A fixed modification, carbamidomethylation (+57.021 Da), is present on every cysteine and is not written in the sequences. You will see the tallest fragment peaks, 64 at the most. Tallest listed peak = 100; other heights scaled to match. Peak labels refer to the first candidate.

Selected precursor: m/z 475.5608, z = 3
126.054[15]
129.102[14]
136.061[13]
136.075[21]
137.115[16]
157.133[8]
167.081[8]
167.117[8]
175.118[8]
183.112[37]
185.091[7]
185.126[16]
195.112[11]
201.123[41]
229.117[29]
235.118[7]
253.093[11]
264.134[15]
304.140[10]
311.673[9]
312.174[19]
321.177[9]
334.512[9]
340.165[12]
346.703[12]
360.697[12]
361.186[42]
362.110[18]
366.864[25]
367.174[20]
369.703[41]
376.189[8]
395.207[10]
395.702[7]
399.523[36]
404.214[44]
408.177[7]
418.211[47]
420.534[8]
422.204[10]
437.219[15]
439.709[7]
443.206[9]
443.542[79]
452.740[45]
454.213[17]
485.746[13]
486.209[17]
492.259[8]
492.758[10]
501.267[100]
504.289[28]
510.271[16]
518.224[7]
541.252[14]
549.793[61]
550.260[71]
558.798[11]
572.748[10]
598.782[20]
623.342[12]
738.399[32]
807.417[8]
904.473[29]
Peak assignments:
m/z 504.29: y4
m/z 321.18: y5 2+ +H
m/z 738.40: y6 +P
m/z 369.70: y6 2+
m/z 550.26: y9 2+ +PPS[Phospho]
m/z 367.17: y9 3+
m/z 598.78: y10 2+ +P
m/z 399.52: y10 3+
m/z 229.12: b2 +LD
m/z 129.10: y1-H2O
m/z 623.34: y5-H2O
m/z 312.17: y5-H2O 2+
m/z 360.70: y6-H2O 2+
m/z 361.19: y6-NH3 2+
m/z 807.42: y7-H3PO4
m/z 404.21: y7-H3PO4 2+
m/z 904.47: y8-H3PO4
m/z 452.74: y8-H3PO4 2+
m/z 501.27: y9-H3PO4 2+
m/z 541.25: y9-H2O 2+
m/z 549.79: y10-H3PO4 2+
m/z 201.12: a2
m/z 167.12: internal PP-CO
m/z 195.11: internal PP
m/z 235.12: internal PH
m/z 362.11: internal PPS[Phospho]
Best hit: LDPPPS[Phospho]PHSNRK (99%)
Molecular formula: C58H94N19O21P | Calculated monoisotopic mass: 1423.6609 Da | Mass error: -0.3 ppm | Bonds covered: 5 of 11 | Protein: Arf-GAP with GTPase, ANK repeat and PH domain-containing protein 3 (AGAP3, Q96P47) | Position in protein: 533-544 | Protein's organism: Homo sapiens | Measured neutral mass: 1423.661 Da | Order not shown by the fragments: L1-D2, P4-S6, S9-K12

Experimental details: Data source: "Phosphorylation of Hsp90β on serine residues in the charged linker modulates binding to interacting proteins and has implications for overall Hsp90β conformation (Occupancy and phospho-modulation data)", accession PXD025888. In terms of species, the sample is from Homo sapiens. MS/MS acquired on Orbitrap Fusion.